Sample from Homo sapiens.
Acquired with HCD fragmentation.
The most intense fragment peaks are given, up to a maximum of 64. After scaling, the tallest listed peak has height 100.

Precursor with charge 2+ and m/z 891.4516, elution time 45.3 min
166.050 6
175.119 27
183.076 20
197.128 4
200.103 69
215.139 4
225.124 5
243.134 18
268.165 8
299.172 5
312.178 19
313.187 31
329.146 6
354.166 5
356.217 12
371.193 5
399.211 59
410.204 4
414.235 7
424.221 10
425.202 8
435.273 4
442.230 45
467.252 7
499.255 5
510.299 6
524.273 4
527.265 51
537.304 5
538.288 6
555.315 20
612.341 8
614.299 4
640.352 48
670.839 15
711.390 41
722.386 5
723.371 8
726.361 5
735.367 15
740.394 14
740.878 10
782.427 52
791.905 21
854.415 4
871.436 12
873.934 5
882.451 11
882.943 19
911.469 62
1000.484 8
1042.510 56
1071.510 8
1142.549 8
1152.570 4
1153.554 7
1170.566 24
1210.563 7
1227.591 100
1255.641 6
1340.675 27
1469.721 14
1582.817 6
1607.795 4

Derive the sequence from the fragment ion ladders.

At charge 2+, a precursor m/z of 891.4516 gives a neutral mass of 1780.889 Da.

y-ion series, C-terminus onward, starting at 19.018 (water plus a proton):
y1 175.119: +156.101 = R
y2 312.178: +137.059 = H
y3 399.211: +87.033 = S
y4 527.265: +128.054 = Q
y5 640.352: +113.087 = L/I
y6 711.390: +71.038 = A
y7 782.427: +71.037 = A
y8 911.469: +129.042 = E
y9 1042.510: +131.041 = M
y10 1170.566: +128.056 = Q
y11 1227.591: +57.025 = G
y12 1340.675: +113.084 = L/I
y13 1469.721: +129.046 = E
From the final y ion to the whole peptide (MH+): 312.17 = an open gap

Starting from a proton (1.007), the b series reads from the N-terminus:
b2 200.103: +199.096 = a gap that may be A + Q (this step gives no order)
b3 313.187: +113.084 = L/I
b4 442.230: +129.043 = E
b5 555.315: +113.085 = L/I
b6 612.341: +57.026 = G
b7 740.394: +128.053 = Q
b8 871.436: +131.042 = M
b9 1000.484: +129.048 = E
b10 1071.510: +71.026 = A
b11 1142.549: +71.039 = A
b12 1255.641: +113.092 = L/I
b? 1607.795: +352.154 = an open gap
Interval from the last b ion to the full peptide (MH+ less H2O): 156.09 = R

The steps fix [gap 199.096]LELGQMEAALQSHR, where a mass stands for residues that they leave open. I and L are not distinguished.

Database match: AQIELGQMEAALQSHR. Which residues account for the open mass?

199.096 Da is AQ, whose residues add up to 199.096.
Peptide mass: 1780.889 Da (calculated).

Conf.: very strong, 99%
Fragment matches: y1 at 175.119 | y2 at 312.178 | y3 at 399.211 | y4 at 527.265 | y5 at 640.352 | y6 at 711.390 | y7 at 782.427 | y8 at 911.469 | y9 at 1042.510 | y10 at 1170.566 | y11 at 1227.591 | y11++ at 614.299 | y12 at 1340.675 | y12++ at 670.839 | y13 at 1469.721 | y13++ at 735.367 | y14++ at 791.905 | b2 at 200.103 | b3 at 313.187 | b4 at 442.230 | b5 at 555.315 | b6 at 612.341 | b7 at 740.394 | b8 at 871.436 | b9 at 1000.484 | b10 at 1071.510 | b11 at 1142.549 | b12 at 1255.641 | b15 at 1607.795 | y11-NH3 at 1210.563 | y13-H2O++ at 726.361 | b2-NH3 at 183.076 | b4-H2O at 424.221 | b4-NH3 at 425.202 | b5-H2O at 537.304 | b5-NH3 at 538.288 | b7-H2O at 722.386 | b7-NH3 at 723.371 | b8-NH3 at 854.415 | a4 at 414.235 | parent-H2O++ at 882.451 | parent-NH3++ at 882.943 | internal IE-CO at 215.139 | internal IE-H2O at 225.124 | internal IE at 243.134 | internal LGQ at 299.172 | internal IEL at 356.217 | internal QIE at 371.193